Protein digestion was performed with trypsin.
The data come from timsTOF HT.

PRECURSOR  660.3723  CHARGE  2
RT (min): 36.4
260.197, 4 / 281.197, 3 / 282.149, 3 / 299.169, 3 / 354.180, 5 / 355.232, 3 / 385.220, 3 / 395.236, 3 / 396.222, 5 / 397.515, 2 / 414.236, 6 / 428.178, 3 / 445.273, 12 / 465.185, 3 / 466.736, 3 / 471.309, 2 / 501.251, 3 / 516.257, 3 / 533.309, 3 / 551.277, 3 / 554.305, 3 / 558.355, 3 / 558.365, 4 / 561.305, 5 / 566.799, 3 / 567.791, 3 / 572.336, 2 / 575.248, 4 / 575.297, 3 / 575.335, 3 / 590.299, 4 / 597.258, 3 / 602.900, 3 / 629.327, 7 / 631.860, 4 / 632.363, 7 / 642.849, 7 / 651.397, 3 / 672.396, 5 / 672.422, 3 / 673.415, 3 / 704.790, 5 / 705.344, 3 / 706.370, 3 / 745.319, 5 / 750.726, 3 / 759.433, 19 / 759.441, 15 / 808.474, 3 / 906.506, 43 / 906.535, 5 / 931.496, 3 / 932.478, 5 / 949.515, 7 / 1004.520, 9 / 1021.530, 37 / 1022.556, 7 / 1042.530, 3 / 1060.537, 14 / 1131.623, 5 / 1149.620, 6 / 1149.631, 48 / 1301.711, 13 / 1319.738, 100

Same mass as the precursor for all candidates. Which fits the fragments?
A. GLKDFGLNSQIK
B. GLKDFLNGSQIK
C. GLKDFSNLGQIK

Candidate C, GLKDFSNLGQIK.

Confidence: firm
Peak identities: 260.197 is y2, 281.197 is b3-H2O, 299.169 is internal-LGQ, 396.222 is b4-H2O, 414.236 is b4, 445.273 is y4, 466.736 is b9²⁺, 533.309 is a5, 558.365 is y5, 561.305 is b5, 566.799 is y10-NH3²⁺, 631.860 is y11²⁺, 672.396 is y6, 759.433 is y7, 906.506 is y8, 932.478 is b9, 1004.520 is y9-NH3, 1021.530 is y9, 1042.530 is b10-H2O, 1060.537 is b10, 1131.623 is y10-H2O, 1149.631 is y10, 1319.738 is parent